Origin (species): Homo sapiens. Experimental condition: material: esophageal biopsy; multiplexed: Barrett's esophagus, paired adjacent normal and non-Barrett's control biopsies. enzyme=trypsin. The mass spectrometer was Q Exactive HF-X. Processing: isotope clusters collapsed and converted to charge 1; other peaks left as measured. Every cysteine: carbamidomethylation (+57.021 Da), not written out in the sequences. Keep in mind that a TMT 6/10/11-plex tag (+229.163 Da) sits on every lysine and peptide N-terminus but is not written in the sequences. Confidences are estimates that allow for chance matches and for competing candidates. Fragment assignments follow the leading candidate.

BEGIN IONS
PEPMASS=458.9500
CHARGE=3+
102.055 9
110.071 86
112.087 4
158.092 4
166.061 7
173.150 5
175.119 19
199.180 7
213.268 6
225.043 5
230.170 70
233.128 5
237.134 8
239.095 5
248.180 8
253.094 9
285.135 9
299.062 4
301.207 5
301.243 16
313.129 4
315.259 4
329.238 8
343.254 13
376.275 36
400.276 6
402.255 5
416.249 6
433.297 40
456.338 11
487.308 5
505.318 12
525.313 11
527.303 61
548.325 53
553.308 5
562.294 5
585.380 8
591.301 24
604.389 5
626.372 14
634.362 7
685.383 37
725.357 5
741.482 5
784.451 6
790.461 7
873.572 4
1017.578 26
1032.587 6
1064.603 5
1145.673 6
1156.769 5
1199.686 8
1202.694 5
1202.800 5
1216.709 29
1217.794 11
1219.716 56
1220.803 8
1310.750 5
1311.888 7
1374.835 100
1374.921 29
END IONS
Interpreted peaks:
m/z 376.275: y1+ +K
m/z 505.318: y2+ +E
m/z 634.362: y3+ +E
m/z 790.461: y4+ +R
m/z 1032.587: y6+ +LE
m/z 343.254: b1+ +L
m/z 456.338: b2+ +L
m/z 585.380: b3+ +E
m/z 741.482: b4+ +R
m/z 487.308: y2-H2O+
m/z 315.259: a1+
m/z 1374.835: parent+
m/z 102.055: imm E
m/z 112.087: imm R-NH3
m/z 230.170: intact tag
Top hit: LLEREEK - 0.45; else IIEREEK - 0.40
These differ only by I and L, which have the same mass.
Neutral mass: 1373.828 Da